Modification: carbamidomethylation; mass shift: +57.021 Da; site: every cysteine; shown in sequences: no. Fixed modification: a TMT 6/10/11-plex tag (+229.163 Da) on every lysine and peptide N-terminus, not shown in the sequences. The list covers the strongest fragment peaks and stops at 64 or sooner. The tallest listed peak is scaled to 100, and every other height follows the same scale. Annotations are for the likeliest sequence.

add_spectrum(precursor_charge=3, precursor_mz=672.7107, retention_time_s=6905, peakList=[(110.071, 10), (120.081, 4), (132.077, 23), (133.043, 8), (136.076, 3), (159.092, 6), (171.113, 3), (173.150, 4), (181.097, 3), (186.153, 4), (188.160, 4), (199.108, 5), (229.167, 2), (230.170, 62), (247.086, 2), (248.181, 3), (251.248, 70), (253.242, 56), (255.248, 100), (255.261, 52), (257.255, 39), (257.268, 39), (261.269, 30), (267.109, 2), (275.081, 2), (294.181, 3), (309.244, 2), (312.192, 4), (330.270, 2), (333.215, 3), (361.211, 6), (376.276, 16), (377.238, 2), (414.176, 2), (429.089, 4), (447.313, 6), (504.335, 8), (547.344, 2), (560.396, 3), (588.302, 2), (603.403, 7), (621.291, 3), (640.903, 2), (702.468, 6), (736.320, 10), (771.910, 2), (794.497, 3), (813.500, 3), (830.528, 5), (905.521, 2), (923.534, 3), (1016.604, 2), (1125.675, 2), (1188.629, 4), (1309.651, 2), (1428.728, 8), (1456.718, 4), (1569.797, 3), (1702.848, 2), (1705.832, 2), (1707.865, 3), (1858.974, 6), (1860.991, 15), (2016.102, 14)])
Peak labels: 376.276: y1, 447.313: y2, 560.396: y3, 794.497: y5, 923.534: y6, 640.903: y7(2+), 361.211: b1, 621.291: b3, 736.320: b4, 1309.651: b7, 1456.718: b8, 1569.797: b9, 905.521: y6-H2O, 333.215: a1, 1428.728: a8, 2016.102: p, 120.081: imm(F), 230.170: intact tag
Call: MMEDKESFLAK (90%)
Theoretical neutral mass: 2015.1040 Da; Share of listed intensity explained: 22%; Backbone bonds with an ion: 9 of 10; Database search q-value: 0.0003; Source protein: Eukaryotic translation initiation factor 3 subunit A (EIF3A, A0A3Q2CF84); Location: 749-759; Protein's organism: Cyprinodon variegatus; Neutral mass: 2015.110 Da; Order not shown by the fragments: M2-E3

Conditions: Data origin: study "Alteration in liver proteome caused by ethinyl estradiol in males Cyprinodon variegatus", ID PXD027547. Organism: Cyprinodon variegatus. Sample details: run type: fraction series; material: liver; sex: male; TMT mix: 5 ethinyl estradiol 100 ng/L pools and 5 solvent control (DMSO) pools; time: 7 days exposure. Proteolysis was carried out with trypsin. Run on LTQ Orbitrap Elite.